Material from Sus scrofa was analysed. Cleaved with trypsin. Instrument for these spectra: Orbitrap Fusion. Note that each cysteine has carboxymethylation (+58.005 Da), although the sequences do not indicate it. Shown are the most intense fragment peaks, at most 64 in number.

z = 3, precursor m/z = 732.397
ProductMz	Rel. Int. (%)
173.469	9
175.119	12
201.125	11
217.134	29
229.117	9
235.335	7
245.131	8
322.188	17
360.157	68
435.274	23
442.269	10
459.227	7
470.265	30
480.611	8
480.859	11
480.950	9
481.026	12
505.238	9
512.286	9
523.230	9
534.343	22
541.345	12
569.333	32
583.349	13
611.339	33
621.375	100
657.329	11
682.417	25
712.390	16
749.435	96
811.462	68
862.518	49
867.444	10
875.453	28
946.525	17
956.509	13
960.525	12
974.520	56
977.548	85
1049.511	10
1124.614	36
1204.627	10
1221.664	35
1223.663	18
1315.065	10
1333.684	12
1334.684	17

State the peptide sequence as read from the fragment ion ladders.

The neutral mass is 2194.169 Da for the 3+ precursor at m/z 732.397.

Series: y; read from: C-terminus; start: water plus a proton (19.018):
y1 175.119: +156.101 = R
y2 322.188: +147.069 = F
y3 435.274: +113.086 = L/I
y4 534.343: +99.069 = V
y5 621.375: +87.032 = S
y6 749.435: +128.060 = Q
y7 862.518: +113.083 = L/I
y8 977.548: +115.030 = D
y9 1124.614: +147.066 = F
y10 1221.664: +97.050 = P
From the final y ion to the full peptide (MH+): 973.51 = an unresolved gap

Here is the b series, read from the N-terminus and starting from a proton (1.007):
b(n) 569.333: +568.326 = an unresolved gap
b(n) 682.417: +113.084 = L/I
b(n) 811.462: +129.045 = E
b(n) 974.520: +163.058 = Y
b(n) 1333.684: +359.164 = an unresolved gap

Result: <gap 568.326>LEYPFDLQSVLFR, incomplete where a mass is shown. Any L could be I.

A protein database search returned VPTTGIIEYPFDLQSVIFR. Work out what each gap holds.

568.326 Da is VPTTGI, whose residues add up to 568.322.
Peptide mass: 2194.167 Da (calculated).

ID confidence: near certain, 99%
Labelled peaks:
y1: 175.12
PF-CO internal: 217.13
PF internal: 245.13
y2: 322.19
PFD internal: 360.16
y3: 435.27
PTTGI internal: 470.27
y4: 534.34
b6: 569.33
PTTGII internal: 583.35
y10^2: 611.34
y5: 621.38
b7: 682.42
y6: 749.44
b8: 811.46
y7: 862.52
a9: 946.53
b9-H2O: 956.51
y8-NH3: 960.53
b9: 974.52
y8: 977.55
y9: 1124.61
y10: 1221.66
b12: 1333.68
b12 iso1: 1334.68